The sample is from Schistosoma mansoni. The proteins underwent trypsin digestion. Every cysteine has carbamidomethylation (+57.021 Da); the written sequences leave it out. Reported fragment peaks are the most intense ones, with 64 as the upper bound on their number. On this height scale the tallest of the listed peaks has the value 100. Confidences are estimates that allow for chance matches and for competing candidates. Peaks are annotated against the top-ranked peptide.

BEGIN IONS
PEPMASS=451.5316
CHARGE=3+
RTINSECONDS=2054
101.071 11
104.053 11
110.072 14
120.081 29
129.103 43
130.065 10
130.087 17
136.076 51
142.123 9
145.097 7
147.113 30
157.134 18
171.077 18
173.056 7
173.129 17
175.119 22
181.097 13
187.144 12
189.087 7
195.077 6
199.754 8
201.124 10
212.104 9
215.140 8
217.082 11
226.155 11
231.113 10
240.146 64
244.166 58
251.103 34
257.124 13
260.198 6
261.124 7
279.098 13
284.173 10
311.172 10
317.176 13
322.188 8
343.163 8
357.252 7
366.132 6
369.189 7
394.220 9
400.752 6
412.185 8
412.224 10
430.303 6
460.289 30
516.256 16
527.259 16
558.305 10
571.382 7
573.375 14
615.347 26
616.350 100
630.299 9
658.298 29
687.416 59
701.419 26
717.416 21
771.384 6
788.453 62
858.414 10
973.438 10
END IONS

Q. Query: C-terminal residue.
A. The residue is lysine (K).

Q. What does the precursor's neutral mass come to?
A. 1351.573 Da, calculated as (m/z − 1.00728) × 3.

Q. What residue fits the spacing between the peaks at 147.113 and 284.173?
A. With a residue mass of 137.059, histidine (H) matches the gap of 137.060.

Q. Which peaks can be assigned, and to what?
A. imm(Q) = 101.071, imm(M) = 104.053, imm(H) = 110.072, y1-H2O = 129.103, y1-NH3 = 130.087, imm(Y) = 136.076, y1 = 147.113, a2 = 189.087, b2 = 217.082, y2 = 284.173, y3-H2O = 394.220, y4 = 527.259, y5 = 658.298, y6 = 771.384, y7 = 858.414, y8 = 973.438

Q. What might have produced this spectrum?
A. TDYDSLMDQHK - very strong, 99%

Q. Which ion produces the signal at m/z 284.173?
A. Peak at m/z 284.173, assigned y2: the last 2 residues (HK), charge 1+.

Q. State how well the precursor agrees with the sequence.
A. By calculation the m/z is 451.5311, which means an error of +1.1 ppm.

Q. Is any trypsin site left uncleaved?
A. No.

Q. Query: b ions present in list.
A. b2.